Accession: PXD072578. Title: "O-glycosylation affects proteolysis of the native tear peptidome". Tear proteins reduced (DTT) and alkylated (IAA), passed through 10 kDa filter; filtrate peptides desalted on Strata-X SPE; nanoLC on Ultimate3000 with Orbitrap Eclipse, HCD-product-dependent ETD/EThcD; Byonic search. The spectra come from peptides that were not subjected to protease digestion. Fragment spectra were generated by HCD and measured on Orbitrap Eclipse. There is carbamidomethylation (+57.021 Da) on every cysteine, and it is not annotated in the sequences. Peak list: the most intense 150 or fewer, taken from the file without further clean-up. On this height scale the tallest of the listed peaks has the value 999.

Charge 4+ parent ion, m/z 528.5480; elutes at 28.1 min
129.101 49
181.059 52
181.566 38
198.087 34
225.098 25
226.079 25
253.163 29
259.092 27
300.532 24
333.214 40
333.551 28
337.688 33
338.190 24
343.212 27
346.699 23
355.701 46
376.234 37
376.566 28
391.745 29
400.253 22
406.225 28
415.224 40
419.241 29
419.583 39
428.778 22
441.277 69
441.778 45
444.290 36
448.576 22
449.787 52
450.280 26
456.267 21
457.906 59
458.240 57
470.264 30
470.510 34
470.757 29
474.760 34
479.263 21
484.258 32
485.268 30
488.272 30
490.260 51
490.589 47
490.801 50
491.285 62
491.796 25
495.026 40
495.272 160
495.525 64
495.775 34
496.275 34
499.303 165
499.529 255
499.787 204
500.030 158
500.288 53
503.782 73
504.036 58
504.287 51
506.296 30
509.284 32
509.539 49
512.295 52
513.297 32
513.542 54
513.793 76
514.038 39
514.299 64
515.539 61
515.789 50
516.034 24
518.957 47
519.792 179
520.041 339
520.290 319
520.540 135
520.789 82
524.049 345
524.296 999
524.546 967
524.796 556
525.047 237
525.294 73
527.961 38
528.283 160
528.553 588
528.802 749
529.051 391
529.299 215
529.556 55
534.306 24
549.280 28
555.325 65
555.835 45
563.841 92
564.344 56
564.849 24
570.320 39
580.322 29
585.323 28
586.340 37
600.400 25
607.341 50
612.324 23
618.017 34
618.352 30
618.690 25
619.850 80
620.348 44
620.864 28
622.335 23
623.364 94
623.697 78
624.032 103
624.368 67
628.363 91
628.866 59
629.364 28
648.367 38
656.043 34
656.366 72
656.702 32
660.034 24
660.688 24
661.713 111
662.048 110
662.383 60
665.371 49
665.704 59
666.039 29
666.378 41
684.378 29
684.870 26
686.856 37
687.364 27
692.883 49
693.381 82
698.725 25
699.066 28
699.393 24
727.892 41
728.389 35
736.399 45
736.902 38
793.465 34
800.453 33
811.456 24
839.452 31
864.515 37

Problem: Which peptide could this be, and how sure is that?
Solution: QNLRKSEEEVAARRARVV
Est. probability: 99%
Alternative assignments: n/a

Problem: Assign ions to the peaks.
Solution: 524.296 -> p-17(4+); 524.546 -> p-17(4+) isotope; 524.796 -> p-17(4+) 2nd isotope; 524.049 -> p-18(4+); 525.047 -> p-17(4+) 3rd isotope; 495.272 -> b4-17; 661.713 -> y17(3+); 662.048 -> y17(3+) isotope; 623.364 -> b5-17; 563.841 -> y10(2+); 628.363 -> y11(2+); 619.850 -> y11-17(2+); 441.277 -> y8-17(2+); 624.368 -> b5-17 isotope; 555.325 -> y10-17(2+); 662.383 -> y17(3+) 2nd isotope; 665.704 -> b17(3+) isotope; 628.866 -> y11(2+) isotope; 564.344 -> y10(2+) isotope; 512.295 -> b4; 449.787 -> y8(2+); 490.801 -> y9-17(2+); 692.883 -> y12(2+); 665.371 -> b17(3+); 355.701 -> b6-17(2+); 736.399 -> y13(2+); 441.778 -> y8-17(2+) isotope; 620.348 -> y11-17(2+) isotope; 727.892 -> y13-17(2+); 666.378 -> b17(3+) 3rd isotope; 333.214 -> y9(3+); 736.902 -> y13(2+) isotope; 376.234 -> y10(3+); 444.290 -> y4; 728.389 -> y13-17(2+) isotope; 496.275 -> b4-17 isotope; 800.453 -> y14(2+); 484.258 -> b8-18(2+); 513.297 -> b4 isotope; 839.452 -> b7-17; 684.378 -> y12-17(2+); 580.322 -> b15(3+); 666.039 -> b17(3+) 2nd isotope; 419.241 -> y11(3+); 376.566 -> y10(3+) isotope; 629.364 -> y11(2+) 2nd isotope; 333.551 -> y9(3+) isotope; 226.079 -> b2-17; 600.400 -> y5; 225.098 -> b2-18; 564.849 -> y10(2+) 2nd isotope

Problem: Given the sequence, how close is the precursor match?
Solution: The error is -4.3 ppm relative to the theoretical m/z of 528.5503.

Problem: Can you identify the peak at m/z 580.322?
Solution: The peak at m/z 580.322 is assigned to b15(3+), which represents the first 15 residues (QNLRKSEEEVAARRA), charge 3+.